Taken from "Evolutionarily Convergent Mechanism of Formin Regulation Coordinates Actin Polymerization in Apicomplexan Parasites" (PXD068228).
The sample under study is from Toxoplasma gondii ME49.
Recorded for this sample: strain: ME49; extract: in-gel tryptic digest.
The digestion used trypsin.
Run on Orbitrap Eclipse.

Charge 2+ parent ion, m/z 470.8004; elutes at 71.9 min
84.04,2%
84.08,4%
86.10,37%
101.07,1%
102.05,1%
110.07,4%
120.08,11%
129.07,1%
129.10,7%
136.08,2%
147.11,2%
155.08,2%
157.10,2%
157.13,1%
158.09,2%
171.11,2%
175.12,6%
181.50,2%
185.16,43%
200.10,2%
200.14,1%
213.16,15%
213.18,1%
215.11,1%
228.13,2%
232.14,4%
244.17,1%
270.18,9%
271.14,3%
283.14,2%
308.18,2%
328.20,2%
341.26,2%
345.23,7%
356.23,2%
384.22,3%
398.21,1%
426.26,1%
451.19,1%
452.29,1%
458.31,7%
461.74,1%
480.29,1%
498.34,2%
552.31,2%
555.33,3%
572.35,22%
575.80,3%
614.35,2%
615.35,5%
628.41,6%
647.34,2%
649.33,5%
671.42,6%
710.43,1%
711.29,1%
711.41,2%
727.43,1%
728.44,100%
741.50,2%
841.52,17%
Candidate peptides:
- VLGVNILGR	99%
Mods: none; Chemical formula: C42H77N13O11; Calculated mass: 939.5866 Da; Matched intensity: 78%; Backbone bonds with an ion: 8 of 8; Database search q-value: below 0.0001; Protein match: AP-1 complex subunit gamma (TGME49_313670, A0A125YFF4); Position in protein: 307-315; Protein's organism: Toxoplasma gondii; Neutral mass: 939.586 Da; Stretches of unproven order: none
Assignments:
86.10 immonium L/I
129.10 int(GV-CO)
157.10 int(GV)
158.09 y1-NH3
171.11 int(LG)
175.12 y1
185.16 a2
200.14 int(NI-CO)
213.16 b2
215.11 y2-NH3
228.13 int(NI)
232.14 y2
270.18 b3
271.14 int(GVN)
328.20 y3-NH3
345.23 y3
384.22 int(LGVN)
458.31 y4
555.33 y5-NH3
572.35 y5
671.42 y6
711.41 y7-NH3
728.44 y7
841.52 y8